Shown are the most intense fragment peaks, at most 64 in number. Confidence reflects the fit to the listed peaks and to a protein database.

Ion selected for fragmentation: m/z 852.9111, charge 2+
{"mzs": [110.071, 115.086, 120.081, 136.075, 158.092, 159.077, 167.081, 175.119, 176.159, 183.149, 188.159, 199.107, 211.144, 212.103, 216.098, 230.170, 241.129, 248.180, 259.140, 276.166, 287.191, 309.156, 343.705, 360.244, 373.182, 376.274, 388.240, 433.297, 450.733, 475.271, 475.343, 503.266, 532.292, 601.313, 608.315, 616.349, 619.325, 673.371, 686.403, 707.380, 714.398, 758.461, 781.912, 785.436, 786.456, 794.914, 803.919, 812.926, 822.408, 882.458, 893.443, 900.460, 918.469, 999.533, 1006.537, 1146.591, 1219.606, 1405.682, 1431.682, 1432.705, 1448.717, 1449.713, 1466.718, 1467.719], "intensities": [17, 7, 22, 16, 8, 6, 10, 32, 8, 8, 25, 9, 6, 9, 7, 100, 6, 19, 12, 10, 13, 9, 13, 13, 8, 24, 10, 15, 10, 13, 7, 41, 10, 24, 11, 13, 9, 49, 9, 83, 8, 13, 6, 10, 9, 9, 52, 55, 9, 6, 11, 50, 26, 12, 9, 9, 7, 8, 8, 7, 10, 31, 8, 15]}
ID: [TMT6plex]-GTSGS[Phospho]LADVFANTR
Match confidence: 99%
Other candidates: n/a
PTMs: a TMT 6/10/11-plex tag on the N-terminus and phosphorylation on S5 | Chemical formula: C66[13C]4H115N19[15N]O27P | Precursor error: -0.4 ppm | Backbone bonds with an ion: 11 of 13 | Protein: Disco-interacting protein 2 homolog B (DIP2B, Q9P265) | Residues: 199-212 | Protein's organism: Homo sapiens | Residues whose order the peaks leave open: F10-N12
Fragment assignments: y1 175.119 | y2 276.166 | y5 608.315 | y6 707.380 | y7 822.408 | y8 893.443 | y9 1006.537 | b1 287.191 | b2 388.240 | b3 475.271 | b4 532.292 | y1-NH3 158.092 | y2-NH3 259.140 | y3-NH3 373.182 | y12-H3PO4 1219.606 | b5-H3PO4 601.313 | b6-H3PO4 714.398 | b7-H3PO4 785.436 | b8-H3PO4 900.460 | b9-H3PO4 999.533 | b10-H3PO4 1146.591 | a2 360.244 | parent-H3PO4 2+ 803.919 | internal NT 216.098 | imm(F) 120.081 | whole tag 230.170

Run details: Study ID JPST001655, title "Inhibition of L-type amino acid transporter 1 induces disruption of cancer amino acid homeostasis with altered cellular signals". The biological material was derived from Homo sapiens. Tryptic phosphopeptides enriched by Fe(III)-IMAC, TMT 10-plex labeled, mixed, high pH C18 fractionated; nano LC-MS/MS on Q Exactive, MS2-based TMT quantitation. The digest was prepared with trypsin. MS/MS acquired on Q Exactive.